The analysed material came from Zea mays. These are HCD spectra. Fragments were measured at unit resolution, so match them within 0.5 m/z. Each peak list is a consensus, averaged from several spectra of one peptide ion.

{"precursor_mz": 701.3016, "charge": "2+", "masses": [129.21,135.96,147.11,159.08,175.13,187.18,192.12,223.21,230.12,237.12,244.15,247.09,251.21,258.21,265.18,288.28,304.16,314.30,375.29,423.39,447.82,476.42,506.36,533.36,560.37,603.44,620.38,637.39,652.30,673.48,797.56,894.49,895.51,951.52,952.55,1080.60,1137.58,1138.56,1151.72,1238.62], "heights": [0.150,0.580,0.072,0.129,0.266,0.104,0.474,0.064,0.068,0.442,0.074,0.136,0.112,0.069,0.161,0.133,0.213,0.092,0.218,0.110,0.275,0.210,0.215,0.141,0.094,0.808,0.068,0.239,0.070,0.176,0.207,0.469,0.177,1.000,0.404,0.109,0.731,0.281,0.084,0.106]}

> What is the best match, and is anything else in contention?
YTGEGPC(+57.02)MMSIR
Estimated confidence: confident, 99%
Also possible: none

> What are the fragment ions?
175.13 y1
288.28 y2
375.29 y3
506.36 y4
637.39 y5
797.56 y6
894.49 y7
447.82 y7++
951.52 y8
476.42 y8++
1080.60 y9
1137.58 y10
1238.62 y11
265.18 b2
620.38 y5-NH3
560.37 y10-H2O++
247.09 b2-H2O
304.16 b3-H2O
237.12 a2
423.39 a4
895.51 y7 isotope
952.55 y8 isotope
1138.56 y10 isotope

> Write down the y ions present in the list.
y1, y2, y3, y4, y5, y6, y7, y8, y9, y10 and y11.

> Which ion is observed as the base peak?
For m/z 951.52, the assignment is y8: the last 8 residues (GPCMMSIR), charge 1+.

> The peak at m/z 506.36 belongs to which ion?
You are looking at y4 at m/z 506.36, which corresponds to the last 4 residues (MSIR), charge 1+.

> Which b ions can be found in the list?
b2.